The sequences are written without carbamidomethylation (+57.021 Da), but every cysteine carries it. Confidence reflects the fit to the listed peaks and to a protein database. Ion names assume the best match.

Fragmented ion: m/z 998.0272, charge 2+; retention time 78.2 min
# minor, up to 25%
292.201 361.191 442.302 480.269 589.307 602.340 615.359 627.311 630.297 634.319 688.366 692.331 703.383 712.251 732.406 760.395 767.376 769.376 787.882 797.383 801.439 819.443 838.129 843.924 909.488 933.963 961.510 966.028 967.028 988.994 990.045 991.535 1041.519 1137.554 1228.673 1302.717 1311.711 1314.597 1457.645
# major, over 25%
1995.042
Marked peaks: 1995.042 is prec; 1228.673 is y12; 767.376 is b6; 292.201 is b3-H2O; 961.510 is y9; 966.028 is prec-CH4SO++; 732.406 is y6; 819.443 is y7; 801.439 is y7-H2O; 1311.711 is y13-CH4SO; 602.340 is b5-H2O; 703.383 is b6-CH4SO; 688.366 is y13++
Peptide call: IPVYFM(ox)PGLAASPAIFER
Estimated confidence: good, 90%
Alternatives: -
Precursor error: +3.2 ppm | Share of listed intensity explained: 70% | Bond coverage: 5 of 17 | Measured neutral mass: 1994.040 Da

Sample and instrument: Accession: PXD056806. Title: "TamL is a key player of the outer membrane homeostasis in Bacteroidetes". Sample source (organism): Flavobacterium johnsoniae. The sample: medium: CYE medium. Digestion of the proteins employed trypsin. Acquisition was done on timsTOF Pro.